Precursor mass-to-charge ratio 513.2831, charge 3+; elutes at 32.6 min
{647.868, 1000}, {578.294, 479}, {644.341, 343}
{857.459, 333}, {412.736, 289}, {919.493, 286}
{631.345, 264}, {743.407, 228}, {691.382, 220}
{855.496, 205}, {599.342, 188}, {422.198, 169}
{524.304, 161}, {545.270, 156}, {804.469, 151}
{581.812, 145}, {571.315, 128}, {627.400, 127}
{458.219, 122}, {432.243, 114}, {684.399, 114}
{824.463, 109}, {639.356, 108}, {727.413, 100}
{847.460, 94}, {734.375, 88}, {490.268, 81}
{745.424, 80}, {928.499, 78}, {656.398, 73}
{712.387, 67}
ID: YIVDKDLLGVM[Oxidation]QK
Confidence: very high, 99%
Modifications: oxidation on M11; Molecular formula: C69H116N16O21S; Matched intensity: 34%; Neutral mass: 1536.827 Da
Interpreted peaks:
- 524.304: y9^2+
- 578.294: y5
- 581.812: y10^2+
- 631.345: y11^2+
- 691.382: y6
- 734.375: b6
- 804.469: y7
- 847.460: b7
- 855.496: y8-64
- 919.493: y8

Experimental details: The biological source of the sample is Arabidopsis thaliana. Sample details: strain: Col-0; time: 2.5 weeks growth; medium: soil, 16 hour photoperiod. Proteolysis: trypsin. Mass spectrometer: Q Exactive.